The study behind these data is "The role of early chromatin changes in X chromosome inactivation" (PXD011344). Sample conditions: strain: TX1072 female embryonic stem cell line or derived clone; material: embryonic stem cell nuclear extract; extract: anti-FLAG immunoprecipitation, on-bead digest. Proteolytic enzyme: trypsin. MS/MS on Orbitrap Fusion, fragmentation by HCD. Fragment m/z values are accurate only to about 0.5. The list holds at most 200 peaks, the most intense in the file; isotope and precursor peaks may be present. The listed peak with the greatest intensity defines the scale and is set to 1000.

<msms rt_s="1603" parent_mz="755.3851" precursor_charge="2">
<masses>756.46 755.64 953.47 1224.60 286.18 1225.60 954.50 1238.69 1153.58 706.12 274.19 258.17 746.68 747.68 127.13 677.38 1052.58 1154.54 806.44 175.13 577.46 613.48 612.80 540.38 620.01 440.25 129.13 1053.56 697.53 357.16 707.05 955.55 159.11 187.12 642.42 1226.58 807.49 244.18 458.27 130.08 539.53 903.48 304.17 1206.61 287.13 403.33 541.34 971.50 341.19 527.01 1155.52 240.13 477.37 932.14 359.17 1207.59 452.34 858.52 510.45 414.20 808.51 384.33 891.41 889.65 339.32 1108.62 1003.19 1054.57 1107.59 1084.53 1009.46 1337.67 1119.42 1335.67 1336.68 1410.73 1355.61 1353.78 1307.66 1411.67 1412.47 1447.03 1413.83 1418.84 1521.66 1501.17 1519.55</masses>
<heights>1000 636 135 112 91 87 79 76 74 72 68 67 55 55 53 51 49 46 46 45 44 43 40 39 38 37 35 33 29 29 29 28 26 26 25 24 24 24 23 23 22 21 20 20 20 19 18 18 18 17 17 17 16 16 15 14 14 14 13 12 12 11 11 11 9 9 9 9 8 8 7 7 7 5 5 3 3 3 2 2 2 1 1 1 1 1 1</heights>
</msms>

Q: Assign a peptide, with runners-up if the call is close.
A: VWATVFEHHVER
Reliability: almost certain, 99%

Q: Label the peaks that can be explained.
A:
y1+	175.13
y2+	304.17
y3+	403.33
y4+	540.38
y5+	677.38
y6+	806.44
y7+	953.47
y7++	477.37
y8+	1052.58
y8++	527.01
y9+	1153.58
y9++	577.46
y10+	1224.60
y10++	612.80
y11+	1410.73
y11++	706.12
b2+	286.18
b3+	357.16
b4+	458.27
b9+	1107.59
b10+	1206.61
b11+	1335.67
b3-H2O+	339.32
b4-H2O+	440.25
a2+	258.17
p-H2O++	746.68
immonium W	159.11
y4+ isotope	541.34
y6+ isotope	807.49
y7+ isotope	954.50
y8+ isotope	1053.56
y9+ isotope	1154.54
y10+ isotope	1225.60
b11+ isotope	1336.68
y11+ isotope	1411.67

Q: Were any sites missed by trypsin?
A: None.

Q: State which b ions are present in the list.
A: b2, b3, b4, b9, b10 and b11.

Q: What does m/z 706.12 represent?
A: m/z 706.12 corresponds to y11++, i.e. the last 11 residues (WATVFEHHVER), charge 2+.

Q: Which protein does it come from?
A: RIKEN cDNA 2900026A02 gene (2900026A02Rik, A0A1B0GR85), residues 610 to 621.